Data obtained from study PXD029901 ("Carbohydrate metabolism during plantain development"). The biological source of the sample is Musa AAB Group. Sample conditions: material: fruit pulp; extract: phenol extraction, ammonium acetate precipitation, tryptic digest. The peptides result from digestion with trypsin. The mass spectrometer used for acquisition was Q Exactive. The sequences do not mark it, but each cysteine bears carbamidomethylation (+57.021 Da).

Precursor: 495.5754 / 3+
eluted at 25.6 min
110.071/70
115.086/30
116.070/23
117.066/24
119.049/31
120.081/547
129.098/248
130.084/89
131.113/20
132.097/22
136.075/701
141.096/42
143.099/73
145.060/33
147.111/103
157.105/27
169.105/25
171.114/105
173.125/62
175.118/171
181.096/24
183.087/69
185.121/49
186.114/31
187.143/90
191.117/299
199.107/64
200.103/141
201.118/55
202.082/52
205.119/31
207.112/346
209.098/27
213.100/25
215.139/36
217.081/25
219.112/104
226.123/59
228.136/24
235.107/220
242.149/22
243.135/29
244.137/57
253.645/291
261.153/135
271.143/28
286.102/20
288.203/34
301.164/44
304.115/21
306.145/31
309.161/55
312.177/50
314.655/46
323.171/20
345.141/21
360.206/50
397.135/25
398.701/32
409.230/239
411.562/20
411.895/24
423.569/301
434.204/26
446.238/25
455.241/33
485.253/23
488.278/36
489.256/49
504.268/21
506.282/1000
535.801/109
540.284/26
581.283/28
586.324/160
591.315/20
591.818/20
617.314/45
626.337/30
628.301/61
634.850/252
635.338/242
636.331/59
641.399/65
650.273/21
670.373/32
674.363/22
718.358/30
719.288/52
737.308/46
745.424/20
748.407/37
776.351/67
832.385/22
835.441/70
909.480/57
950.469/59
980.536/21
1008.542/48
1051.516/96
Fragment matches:
175.118,y1
312.177,y2
409.230,y3
205.119,y3++
506.282,y4
253.645,y4++
748.407,y6
835.441,y7
950.469,y8
1051.516,y9
235.107,b2
306.145,b3
434.204,b4
650.273,b6
737.308,b7
489.256,y4-NH3
617.314,y5-H2O
309.161,y5-H2O++
581.283,y10-H2O++
832.385,b8-H2O
207.112,a2
200.103,internal AQ
215.139,internal LE-CO
217.081,internal TD
243.135,internal LE
286.102,internal TDS-H2O
304.115,internal TDS
345.141,internal QTD
110.071,Imm-H
136.075,Imm-Y
Putative peptide: YAAQTDSLEPPHR
Estimated confidence: firm
Chemical formula: C64H97N19O22
Mass error: -0.8 ppm
Explained intensity: 45%
Bond coverage: 10 of 12
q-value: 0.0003
Protein: (wild Malaysian banana) hypothetical protein (GSMUA_235810.1, A0A804KKP1)
Residues: 161-173
Order taken from the database: Y1-A2, L8-E9